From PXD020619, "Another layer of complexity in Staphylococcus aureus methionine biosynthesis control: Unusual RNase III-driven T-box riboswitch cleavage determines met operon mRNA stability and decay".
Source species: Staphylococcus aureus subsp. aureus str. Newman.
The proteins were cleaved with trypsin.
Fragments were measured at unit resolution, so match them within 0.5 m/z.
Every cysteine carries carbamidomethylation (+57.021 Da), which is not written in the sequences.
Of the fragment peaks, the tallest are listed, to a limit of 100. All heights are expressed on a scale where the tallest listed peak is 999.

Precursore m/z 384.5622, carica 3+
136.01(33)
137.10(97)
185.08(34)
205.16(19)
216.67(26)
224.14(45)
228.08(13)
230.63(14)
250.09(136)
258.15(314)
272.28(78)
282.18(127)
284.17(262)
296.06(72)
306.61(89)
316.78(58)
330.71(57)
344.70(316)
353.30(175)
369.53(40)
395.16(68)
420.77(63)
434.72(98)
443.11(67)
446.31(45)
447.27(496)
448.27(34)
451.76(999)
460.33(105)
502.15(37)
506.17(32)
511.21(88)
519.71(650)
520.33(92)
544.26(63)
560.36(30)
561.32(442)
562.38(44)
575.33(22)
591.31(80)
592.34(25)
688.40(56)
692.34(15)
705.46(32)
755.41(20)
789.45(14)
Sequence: LK[Label:13C(6)15N(2)]LPMNYVR[Label:13C(6)15N(4)]
ID confidence: 99%
Mods: a heavy SILAC label on K2 and a heavy SILAC label on R9; Formula: C40[13C]12H88N8[15N]6O12S; Calculated mass: 1150.6652 Da; Intensity explained: 74%; Bond coverage: 8 of 8; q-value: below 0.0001; Protein: Orotate phosphoribosyltransferase (pyrE, P65916); Residues: 86-94; Species: Staphylococcus aureus; Measured neutral mass: 1150.665 Da; Order not shown by the fragments: none
Fragment assignments: 451.76 [y7²⁺]; 519.71 [y8²⁺]; 447.27 [y3]; 561.32 [y4]; 344.70 [b6-H2O²⁺ or b6-NH3²⁺]; 284.17 [y2]; 353.30 [b6²⁺]; 250.09 [b2]; 460.33 [b4]; 434.72 [b7²⁺]; 591.31 [b5]; 395.16 [y6²⁺]; 544.26 [y4-NH3]; 688.40 [b6-NH3]; 224.14 [y3²⁺]; 562.38 [y4 isotope]; 185.08 [y1]; 448.27 [y3 isotope]; 136.01 [imm Y]; 705.46 [b6]; 592.34 [b5 isotope]; 692.34 [y5]; 789.45 [y6]